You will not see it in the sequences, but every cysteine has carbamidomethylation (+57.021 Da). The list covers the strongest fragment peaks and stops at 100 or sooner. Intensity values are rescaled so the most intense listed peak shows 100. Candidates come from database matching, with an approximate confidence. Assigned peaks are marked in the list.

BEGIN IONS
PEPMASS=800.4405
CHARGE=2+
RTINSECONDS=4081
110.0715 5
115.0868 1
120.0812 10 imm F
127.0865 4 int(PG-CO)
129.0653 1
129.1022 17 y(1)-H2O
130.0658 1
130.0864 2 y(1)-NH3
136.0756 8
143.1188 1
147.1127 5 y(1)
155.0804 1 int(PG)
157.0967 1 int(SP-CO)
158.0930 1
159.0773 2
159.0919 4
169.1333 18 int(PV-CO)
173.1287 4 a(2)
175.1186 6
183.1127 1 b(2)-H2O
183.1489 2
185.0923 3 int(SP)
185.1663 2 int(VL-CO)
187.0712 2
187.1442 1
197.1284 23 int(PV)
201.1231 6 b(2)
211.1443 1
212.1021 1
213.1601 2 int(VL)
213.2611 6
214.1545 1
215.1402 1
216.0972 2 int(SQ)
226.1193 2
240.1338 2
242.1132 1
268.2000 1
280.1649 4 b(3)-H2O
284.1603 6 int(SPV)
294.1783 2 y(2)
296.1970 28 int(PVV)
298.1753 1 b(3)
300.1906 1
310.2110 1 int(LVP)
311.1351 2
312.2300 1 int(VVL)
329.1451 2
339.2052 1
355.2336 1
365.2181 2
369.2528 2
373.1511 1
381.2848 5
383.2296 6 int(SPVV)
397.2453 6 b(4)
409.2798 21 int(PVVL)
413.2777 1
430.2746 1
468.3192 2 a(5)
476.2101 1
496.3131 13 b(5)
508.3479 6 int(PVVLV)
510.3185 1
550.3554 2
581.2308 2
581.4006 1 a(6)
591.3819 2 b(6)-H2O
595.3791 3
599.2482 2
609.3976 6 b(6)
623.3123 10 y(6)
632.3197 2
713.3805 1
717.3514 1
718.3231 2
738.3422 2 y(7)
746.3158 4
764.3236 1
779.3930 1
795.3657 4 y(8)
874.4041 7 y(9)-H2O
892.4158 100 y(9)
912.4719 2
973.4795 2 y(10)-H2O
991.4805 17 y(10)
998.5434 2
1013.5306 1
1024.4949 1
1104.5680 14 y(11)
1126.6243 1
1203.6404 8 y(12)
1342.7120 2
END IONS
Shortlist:
#1 LSPVVLVPGDGGSQFK (prob. 99%)
Modified residues: none; Calculated mass: 1598.8668 Da; Mass error: -0.2 ppm; Bonds covered: 11 of 15; Organism: Dreissena polymorpha; Order taken from the database: L1-S2, G11-Q14

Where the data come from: Source species: Dreissena polymorpha. Proteolysis: trypsin. The data come from Q Exactive.